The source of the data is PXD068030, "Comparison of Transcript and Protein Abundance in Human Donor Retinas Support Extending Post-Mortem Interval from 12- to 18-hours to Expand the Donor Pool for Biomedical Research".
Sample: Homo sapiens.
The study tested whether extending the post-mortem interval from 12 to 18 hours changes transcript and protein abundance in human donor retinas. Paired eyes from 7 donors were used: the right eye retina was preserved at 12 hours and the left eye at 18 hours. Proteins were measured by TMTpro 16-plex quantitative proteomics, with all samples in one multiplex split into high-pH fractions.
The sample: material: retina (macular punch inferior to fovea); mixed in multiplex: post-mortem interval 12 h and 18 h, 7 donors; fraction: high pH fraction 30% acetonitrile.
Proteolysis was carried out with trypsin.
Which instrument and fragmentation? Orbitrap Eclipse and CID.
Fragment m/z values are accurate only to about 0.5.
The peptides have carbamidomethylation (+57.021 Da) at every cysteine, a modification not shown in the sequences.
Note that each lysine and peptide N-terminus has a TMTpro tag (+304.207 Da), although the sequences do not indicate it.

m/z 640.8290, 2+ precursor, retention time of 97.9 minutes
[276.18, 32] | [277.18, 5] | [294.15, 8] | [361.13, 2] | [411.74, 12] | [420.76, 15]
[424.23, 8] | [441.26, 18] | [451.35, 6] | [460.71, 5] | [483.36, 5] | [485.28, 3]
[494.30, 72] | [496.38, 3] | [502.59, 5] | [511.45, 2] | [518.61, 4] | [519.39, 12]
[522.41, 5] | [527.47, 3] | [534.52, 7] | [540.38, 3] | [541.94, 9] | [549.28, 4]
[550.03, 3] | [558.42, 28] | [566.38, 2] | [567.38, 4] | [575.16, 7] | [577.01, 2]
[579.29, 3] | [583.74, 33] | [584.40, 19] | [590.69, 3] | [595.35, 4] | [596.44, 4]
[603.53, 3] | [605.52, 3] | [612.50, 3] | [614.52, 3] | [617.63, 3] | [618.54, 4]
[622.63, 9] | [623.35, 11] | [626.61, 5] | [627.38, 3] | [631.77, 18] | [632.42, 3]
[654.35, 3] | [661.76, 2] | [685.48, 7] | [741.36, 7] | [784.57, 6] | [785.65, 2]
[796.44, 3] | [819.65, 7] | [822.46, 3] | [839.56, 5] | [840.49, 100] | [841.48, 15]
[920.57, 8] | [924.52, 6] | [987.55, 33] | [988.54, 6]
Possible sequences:
#1 DFSSVFQF - near certain, 99%
Modifications: only the fixed ones; Monoisotopic mass: 1279.6409 Da; Precursor error: +2.0 ppm; Share of listed intensity explained: 41%; Backbone bonds with an ion: 5 of 7; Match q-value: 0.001; Species: Homo sapiens; Termini: one end was not made by the enzyme; Order not shown by the fragments: D1-F2, Q7-F8
Fragment matches:
b5	840.49
b6	987.55
y2-H2O	276.18
precursor-H2O^2+	631.77
y3	441.26
b5 isotope	841.48
y2	294.15
y3-NH3	424.23
b4	741.36
b6 isotope	988.54
b2	567.38
b2-H2O	549.28
b3	654.35
y4	540.38
b5-H2O	822.46